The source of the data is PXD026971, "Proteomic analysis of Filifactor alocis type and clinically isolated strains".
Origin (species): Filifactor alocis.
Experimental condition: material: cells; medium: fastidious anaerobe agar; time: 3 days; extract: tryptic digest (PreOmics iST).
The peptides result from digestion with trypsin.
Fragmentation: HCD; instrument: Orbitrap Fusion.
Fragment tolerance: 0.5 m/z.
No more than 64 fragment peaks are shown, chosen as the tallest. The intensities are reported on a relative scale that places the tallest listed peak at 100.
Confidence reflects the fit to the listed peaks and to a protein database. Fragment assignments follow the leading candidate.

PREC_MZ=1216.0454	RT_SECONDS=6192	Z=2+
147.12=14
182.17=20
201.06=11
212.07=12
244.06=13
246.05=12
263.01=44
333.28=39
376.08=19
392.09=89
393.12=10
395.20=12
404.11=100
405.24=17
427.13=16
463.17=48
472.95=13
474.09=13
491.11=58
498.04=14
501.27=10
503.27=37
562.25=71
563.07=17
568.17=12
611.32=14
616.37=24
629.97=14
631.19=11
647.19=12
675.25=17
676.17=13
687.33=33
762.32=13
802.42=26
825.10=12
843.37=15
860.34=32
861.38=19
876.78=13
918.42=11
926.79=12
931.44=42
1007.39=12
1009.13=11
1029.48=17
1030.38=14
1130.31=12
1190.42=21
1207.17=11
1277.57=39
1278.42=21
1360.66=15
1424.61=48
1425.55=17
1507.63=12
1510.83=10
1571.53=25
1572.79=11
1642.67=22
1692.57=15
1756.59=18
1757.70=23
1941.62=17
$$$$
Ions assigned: 147.12 (y1); 333.28 (y3); 404.11 (y4); 503.27 (y5); 616.37 (y6); 687.33 (y7); 802.42 (y8); 931.44 (y9); 1190.42 (y11); 1277.57 (y12); 1424.61 (y13); 1571.53 (y14); 1642.67 (y15); 263.01 (b2); 392.09 (b3); 491.11 (b4); 562.25 (b5); 675.25 (b6); 860.34 (b8); 1007.39 (b9); 474.09 (b4-NH3); 843.37 (b8-NH3); 463.17 (a4); 647.19 (a6); 1207.17 (prec-H2O++); 393.12 (b3 13C); 405.24 (y4 13C); 563.07 (b5 13C); 861.38 (b8 13C); 1278.42 (y12 13C); 1425.55 (y13 13C)
Proposed sequence: DM(ox)EVALNAFM(ox)SC(cam)VEDALVAGEK, 0.99
Elemental formula: C101H163N25O38S3
Precursor error: +0.4 ppm
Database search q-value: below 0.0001
Observed mass: 2430.076 Da
Residues the ladder does not order: D1-M2, C12-V13, G20-E21